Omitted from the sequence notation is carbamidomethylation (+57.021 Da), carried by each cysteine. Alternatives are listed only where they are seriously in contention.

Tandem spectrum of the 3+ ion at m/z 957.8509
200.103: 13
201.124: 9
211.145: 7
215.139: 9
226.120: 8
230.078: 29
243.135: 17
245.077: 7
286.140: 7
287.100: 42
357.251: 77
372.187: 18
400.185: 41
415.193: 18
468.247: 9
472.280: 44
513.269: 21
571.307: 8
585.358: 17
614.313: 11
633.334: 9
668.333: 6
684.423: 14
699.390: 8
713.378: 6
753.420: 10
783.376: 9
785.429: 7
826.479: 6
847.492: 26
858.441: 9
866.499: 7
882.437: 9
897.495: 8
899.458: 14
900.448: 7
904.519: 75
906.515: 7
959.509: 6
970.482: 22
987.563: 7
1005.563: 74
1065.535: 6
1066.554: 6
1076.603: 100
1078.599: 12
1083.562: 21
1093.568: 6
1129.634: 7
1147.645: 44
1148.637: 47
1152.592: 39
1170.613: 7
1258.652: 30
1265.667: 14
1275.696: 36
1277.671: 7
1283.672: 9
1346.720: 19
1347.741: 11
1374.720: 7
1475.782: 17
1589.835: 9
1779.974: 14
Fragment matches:
  357.251 y(3) +PIK
  472.280 y(4) +D
  585.358 y(5) +I
  684.423 y(6) +V
  847.492 y(7) +Y
  904.519 y(8) +G
  1005.563 y(9) +T
  1076.603 y(10) +A
  1147.645 y(11) +A
  1275.696 y(12) +Q
  1346.720 y(13) +A
  1475.782 y(14) +E
  1129.634 y(22)^2+
  230.078 b(2) +ND
  287.100 b(3) +G
  400.185 b(4) +L
  513.269 b(5) +L
  614.313 b(6) +T
  899.458 b(9) +ADV
  970.482 b(10) +A
  1083.562 b(11) +L
  1170.613 b(12) +S
  1283.672 b(13) +L
  987.563 y(9)-H2O
  1258.652 y(12)-NH3
  668.333 b(7)-NH3
  882.437 b(9)-NH3
  1066.554 b(11)-NH3
  1152.592 b(12)-H2O
  1265.667 b(13)-H2O
  372.187 a(4)
  200.103 int(AQ)
  201.124 int(LS)
  211.145 int(PI)
  215.139 int(LT)
  243.135 int(LE)
  286.140 int(DGL)
Likeliest peptide: NDGLLTADVALSLLEAQAATGYVIDPIK [confident]
Precursor mass error: +1.1 ppm
Explained intensity: 78%
Protein's organism: Danio rerio
Order not shown by the fragments: N1-D2, A7-V9, P26-K28

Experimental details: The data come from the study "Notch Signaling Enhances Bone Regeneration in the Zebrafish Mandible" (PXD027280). In terms of species, the sample is from Danio rerio. Recorded for this sample: material: regenerating mandible tissue. The digestion used trypsin. Acquired on Q Exactive HF. Where isotope peaks gave a fragment's charge, it was converted to its singly charged m/z.